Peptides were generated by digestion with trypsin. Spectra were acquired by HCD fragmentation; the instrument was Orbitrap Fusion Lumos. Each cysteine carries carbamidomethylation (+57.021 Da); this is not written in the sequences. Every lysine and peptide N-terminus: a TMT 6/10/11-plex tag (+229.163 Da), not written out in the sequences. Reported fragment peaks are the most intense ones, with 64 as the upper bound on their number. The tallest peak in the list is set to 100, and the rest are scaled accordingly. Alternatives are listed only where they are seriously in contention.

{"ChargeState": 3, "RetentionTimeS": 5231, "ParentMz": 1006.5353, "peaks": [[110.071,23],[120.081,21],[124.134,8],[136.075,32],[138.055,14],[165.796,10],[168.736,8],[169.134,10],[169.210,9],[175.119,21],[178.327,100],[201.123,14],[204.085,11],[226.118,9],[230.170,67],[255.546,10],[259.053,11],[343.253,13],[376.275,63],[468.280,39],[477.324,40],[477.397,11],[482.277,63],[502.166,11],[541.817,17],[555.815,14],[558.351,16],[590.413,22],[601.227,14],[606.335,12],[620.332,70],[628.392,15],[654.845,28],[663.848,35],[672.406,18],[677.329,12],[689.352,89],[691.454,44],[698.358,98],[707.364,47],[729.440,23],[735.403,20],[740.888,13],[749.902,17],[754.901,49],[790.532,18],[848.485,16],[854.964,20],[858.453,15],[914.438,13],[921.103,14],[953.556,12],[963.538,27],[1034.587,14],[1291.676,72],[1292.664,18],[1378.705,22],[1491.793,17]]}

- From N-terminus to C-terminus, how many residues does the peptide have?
  Peptide length = 23 residues.

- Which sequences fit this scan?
  LDLTGPHFESSILSPCEDVTLTK
Reliability: confident, 99%

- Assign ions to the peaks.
  b11-H2O++: 698.358
y9: 1291.676
b9++: 620.332
whole tag: 230.170
y1: 376.275
b7++: 482.277
b12-H2O++: 754.901
b11++: 707.364
y4: 691.454
y2: 477.324
b10++: 663.848
b10-H2O++: 654.845
b7: 963.538
H immonium: 110.071
b5: 729.440
y10: 1378.705
y3: 590.413
F immonium: 120.081
b14-H2O++: 854.964
b4: 672.406
y5: 790.532
y11: 1491.793
int(PCEDV): 601.227
y7: 1034.587
int(SI): 201.123
b8++: 555.815
b1: 343.253

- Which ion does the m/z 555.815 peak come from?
  For m/z 555.815, the assignment is b8++: the first 8 residues (LDLTGPHF), charge 2+.